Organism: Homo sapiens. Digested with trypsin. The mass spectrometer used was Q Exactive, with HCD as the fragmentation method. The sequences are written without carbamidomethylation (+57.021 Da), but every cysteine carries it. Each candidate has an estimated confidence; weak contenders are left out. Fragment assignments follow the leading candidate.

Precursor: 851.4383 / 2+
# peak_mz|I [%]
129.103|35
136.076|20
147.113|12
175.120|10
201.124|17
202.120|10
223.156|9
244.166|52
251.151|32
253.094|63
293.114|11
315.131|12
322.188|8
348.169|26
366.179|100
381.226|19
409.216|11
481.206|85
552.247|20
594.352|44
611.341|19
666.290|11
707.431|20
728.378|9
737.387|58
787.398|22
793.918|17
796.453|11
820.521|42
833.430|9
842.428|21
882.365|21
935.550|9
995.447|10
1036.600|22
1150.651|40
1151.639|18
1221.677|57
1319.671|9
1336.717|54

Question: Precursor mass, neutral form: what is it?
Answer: Applying (m/z − 1.00728) × 2 yields 1700.862 Da.

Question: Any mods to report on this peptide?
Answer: Modifications to report: none.

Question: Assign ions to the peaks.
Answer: b3 at 366.179, b4 at 481.206, int(HD) at 253.094, y13++ at 737.387, y11 at 1221.677, y12 at 1336.717, y2 at 244.166, y5 at 594.352, y7 at 820.521, y10 at 1150.651, y1-H2O at 129.103, int(LH) at 251.151, b3-H2O at 348.169, y9 at 1036.600, b8 at 882.365, precursor-H2O++ at 842.428, y6 at 707.431, b5 at 552.247, y3 at 381.226, y11++ at 611.341, a2 at 201.124, y14++ at 793.918, y1 at 147.113, b6 at 666.290, b9 at 995.447, y13-H2O++ at 728.378, y8 at 935.550, y12-NH3 at 1319.671, int(LH-CO) at 223.156

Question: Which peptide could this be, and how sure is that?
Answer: DLHDANTDLIGRHPK - 0.99

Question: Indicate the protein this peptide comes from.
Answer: Monocarboxylate transporter 1 (SLC16A1, P53985), residues 225 to 239.